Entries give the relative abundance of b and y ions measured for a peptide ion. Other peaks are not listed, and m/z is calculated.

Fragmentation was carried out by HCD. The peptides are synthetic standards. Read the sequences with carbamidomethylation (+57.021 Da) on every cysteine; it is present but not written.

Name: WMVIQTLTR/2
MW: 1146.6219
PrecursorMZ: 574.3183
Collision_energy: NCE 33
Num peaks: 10
175.119 29 y1
318.127 32 b2
366.224 4 y6^2
417.195 9 b3
490.298 20 y4
618.357 30 y5
731.441 60 y6
830.509 100 y7
961.550 39 y8
973.518 4 b8

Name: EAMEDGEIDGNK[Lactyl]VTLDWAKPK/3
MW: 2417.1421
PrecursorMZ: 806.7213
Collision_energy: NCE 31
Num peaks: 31
147.113 47 y1
201.087 100 b2
244.166 87 y2
372.261 31 y3
443.298 11 y4
479.771 5 y8^2
529.306 2 y9^2
576.197 2 b5
629.364 19 y10^2
629.377 19 y5
686.385 1 y11^2
714.896 21 y12^2
744.404 32 y6
762.261 1 b7
772.409 27 y13^2
828.951 23 y14^2
857.488 12 y7
921.983 8 y16^2
958.536 60 y8
979.497 13 y17^2
990.372 3 b9
1044.018 33 y18^2
1057.604 42 y9
1087.999 2 b19^2
1136.526 1 b20^2
1257.720 11 y10
1361.553 2 b12
1371.763 1 y11
1428.785 8 y12
1543.812 13 y13
1656.896 3 y14

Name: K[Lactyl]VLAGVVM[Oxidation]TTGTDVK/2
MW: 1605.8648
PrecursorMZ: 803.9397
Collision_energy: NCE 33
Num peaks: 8
147.113 24 y1
413.276 100 b3
484.242 13 y9^2
519.277 13 y5
541.334 51 b5
620.325 62 y6
640.403 32 b6
721.373 5 y7

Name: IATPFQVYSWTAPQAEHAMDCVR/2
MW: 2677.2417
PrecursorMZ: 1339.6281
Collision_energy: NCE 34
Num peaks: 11
175.119 46 y1
185.128 13 b2
434.218 61 y3
549.245 14 y4
680.285 14 y5
751.323 23 y6
888.381 20 y7
1313.573 100 y11
1384.610 36 y12
1485.657 32 y13
1758.769 16 y15

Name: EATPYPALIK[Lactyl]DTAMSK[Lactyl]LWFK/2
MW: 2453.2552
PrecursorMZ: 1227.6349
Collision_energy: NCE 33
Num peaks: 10
147.113 58 y1
201.087 39 b2
294.181 60 y2
593.345 31 y4
880.493 52 y6
1183.618 42 y9
1298.645 72 y10
1498.761 100 y11
1611.845 73 y12
1893.019 59 y15

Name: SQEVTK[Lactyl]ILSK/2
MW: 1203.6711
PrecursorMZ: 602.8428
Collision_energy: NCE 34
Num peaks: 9
147.113 60 y1
216.098 2 b2
234.145 31 y2
347.229 100 y3
444.209 2 b4
460.313 73 y4
545.257 15 b5
660.429 65 y5
745.373 7 b6

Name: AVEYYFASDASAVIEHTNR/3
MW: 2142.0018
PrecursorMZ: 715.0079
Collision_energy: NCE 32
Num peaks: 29
171.113 100 b2
175.119 60 y1
264.138 1 y4^2
300.155 33 b3
328.659 1 y5^2
385.201 1 y6^2
390.210 18 y3
463.219 12 b4
470.254 83 y8^2
527.268 31 y4
549.289 7 y10^2
606.802 7 y11^2
650.318 26 y12^2
656.311 34 y5
685.837 28 y13^2
759.371 19 y14^2
769.395 35 y6
773.350 9 b6
840.902 18 y15^2
868.464 34 y7
922.434 8 y16^2
931.420 3 b8
939.501 18 y8
986.955 8 y17^2
1026.533 15 y9
1097.570 12 y10
1212.597 12 y11
1299.629 26 y12
1374.621 1 b13

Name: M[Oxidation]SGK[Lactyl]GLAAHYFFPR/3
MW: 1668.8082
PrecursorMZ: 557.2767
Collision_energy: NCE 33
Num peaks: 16
175.119 63 y1
235.075 16 b2
272.172 31 y2
275.121 16 b5^2
419.240 23 y3
433.719 39 y6^2
504.756 29 y8^2
566.309 71 y4
589.809 69 y10^2
689.867 9 y11^2
718.378 11 y12^2
729.372 100 y5
866.431 48 y6
937.468 41 y7
1008.505 42 y8
1178.611 26 y10